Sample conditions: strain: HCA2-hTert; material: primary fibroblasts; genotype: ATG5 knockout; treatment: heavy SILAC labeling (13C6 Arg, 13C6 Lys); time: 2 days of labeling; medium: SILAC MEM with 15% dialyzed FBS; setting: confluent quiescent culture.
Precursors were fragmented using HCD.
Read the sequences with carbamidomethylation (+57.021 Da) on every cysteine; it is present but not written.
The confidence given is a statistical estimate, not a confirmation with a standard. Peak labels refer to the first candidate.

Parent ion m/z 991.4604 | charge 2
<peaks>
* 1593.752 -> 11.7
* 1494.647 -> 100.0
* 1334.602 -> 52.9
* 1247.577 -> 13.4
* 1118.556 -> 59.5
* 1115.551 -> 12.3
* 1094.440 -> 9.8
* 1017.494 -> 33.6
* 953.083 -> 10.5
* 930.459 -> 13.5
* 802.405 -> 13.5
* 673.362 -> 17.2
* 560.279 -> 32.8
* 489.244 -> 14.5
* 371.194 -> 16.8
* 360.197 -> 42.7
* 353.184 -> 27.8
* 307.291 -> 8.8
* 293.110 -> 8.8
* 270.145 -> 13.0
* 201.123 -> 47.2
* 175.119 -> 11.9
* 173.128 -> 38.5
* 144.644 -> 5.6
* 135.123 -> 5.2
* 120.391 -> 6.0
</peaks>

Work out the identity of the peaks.
175.119 y1+ +R; 360.197 y3+ +GQ; 489.244 y4+ +E; 560.279 y5+ +A; 673.362 y6+ +L; 802.405 y7+ +E; 930.459 y8+ +Q; 1017.494 y9+ +S; 1247.577 y11+ +ET; 1494.647 y13+ +CS; 201.123 b2+ +TV; 371.194 b4-H2O+; 173.128 a2+

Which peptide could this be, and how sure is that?
TVTSVCSETSQELAEGQR
Match probability: 99%

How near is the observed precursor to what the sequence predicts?
Compared with the calculated m/z (991.4602), the error amounts to +0.2 ppm.

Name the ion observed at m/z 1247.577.
The ion at m/z 1247.577 is y11+, corresponding to the last 11 residues (ETSQELAEGQR), charge 1+.